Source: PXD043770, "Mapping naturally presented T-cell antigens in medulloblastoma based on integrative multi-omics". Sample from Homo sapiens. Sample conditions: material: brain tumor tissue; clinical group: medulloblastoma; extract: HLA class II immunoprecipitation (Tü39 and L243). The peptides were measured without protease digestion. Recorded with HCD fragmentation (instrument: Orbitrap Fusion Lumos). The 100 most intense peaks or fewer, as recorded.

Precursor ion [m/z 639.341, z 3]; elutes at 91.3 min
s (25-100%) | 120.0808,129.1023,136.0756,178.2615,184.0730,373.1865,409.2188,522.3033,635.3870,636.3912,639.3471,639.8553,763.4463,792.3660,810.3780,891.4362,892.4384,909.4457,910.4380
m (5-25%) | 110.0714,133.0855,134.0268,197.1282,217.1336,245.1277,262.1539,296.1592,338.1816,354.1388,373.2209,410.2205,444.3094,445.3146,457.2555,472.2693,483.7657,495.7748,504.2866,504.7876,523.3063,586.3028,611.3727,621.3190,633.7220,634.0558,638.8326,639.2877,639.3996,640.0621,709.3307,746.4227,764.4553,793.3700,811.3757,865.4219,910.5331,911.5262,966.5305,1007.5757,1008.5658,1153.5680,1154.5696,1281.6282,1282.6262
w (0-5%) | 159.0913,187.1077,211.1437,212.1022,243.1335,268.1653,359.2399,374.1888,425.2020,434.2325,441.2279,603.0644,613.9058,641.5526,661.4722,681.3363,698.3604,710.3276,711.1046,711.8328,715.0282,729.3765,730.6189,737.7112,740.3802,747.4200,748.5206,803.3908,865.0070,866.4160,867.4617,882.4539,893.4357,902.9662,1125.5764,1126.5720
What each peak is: 338.1816 [y2] | 409.2188 [y3] | 522.3033 [y4] | 635.3870 [y5] | 763.4463 [y6] | 1007.5757 [y8] | 504.2866 [y8 2+] | 296.1592 [b3] | 425.2020 [b4] | 709.3307 [b6] | 810.3780 [b7] | 909.4457 [b8] | 1153.5680 [b10] | 1281.6282 [b11] | 495.7748 [y8-NH3 2+] | 792.3660 [b7-H2O] | 891.4362 [b8-H2O] | 268.1653 [a3] | 681.3363 [a6] | 1125.5764 [a10] | 197.1282 [internal VP] | 217.1336 [internal PF-CO] | 243.1335 [internal LE] | 245.1277 [internal PF] | 373.1865 [internal PFQ] | 110.0714 [imm. H] | 120.0808 [imm. F] | 136.0756 [imm. Y] | 374.1888 [internal PFQ isotope] | 410.2205 [y3 isotope] | 504.7876 [y8 2+ isotope] | 523.3063 [y4 isotope] | 636.3912 [y5 isotope] | 710.3276 [b6 isotope] | 764.4553 [y6 isotope] | 793.3700 [b7-H2O isotope] | 811.3757 [b7 isotope] | 892.4384 [b8-H2O isotope] | 893.4357 [b8-H2O 2nd isotope] | 1126.5720 [a10 isotope] | 1154.5696 [b10 isotope] | 1282.6262 [b11 isotope]
First choice: (pyro)-QALEFHTVPFQLLARY
How sure: 0.99
Modified residues: cyclisation to pyroglutamate on the N-terminus; Explained intensity: 57%; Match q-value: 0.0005; Order not shown by the fragments: Q1-L3, F5-H6, P9-F10, R15-Y16